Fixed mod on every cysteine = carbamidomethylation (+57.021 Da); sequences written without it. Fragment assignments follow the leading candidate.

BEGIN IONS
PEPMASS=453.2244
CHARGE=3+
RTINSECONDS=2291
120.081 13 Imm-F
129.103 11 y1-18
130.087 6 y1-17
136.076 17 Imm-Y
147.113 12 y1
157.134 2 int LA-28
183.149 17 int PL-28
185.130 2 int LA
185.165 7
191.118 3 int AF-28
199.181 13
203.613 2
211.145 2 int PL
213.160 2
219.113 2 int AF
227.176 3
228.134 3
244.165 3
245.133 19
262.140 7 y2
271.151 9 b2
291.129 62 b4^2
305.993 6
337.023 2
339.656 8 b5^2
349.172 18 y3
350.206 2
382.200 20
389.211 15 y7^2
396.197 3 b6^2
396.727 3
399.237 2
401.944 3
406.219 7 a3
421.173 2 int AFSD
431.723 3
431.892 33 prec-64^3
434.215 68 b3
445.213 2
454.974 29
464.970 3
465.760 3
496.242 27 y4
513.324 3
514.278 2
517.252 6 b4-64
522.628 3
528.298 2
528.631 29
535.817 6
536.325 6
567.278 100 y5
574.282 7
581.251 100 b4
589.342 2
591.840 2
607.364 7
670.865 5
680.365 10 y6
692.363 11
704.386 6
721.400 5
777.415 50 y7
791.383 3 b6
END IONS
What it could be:
1. RNYM(ox)PLAFSDK 99%
PTMs: oxidation on M4; Calculated mass: 1356.6496 Da; Share of listed intensity explained: 73%; Residues the ladder does not order: R1-N2

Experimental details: Organism of origin: Homo sapiens. Digestion: trypsin. Dissociation method: HCD.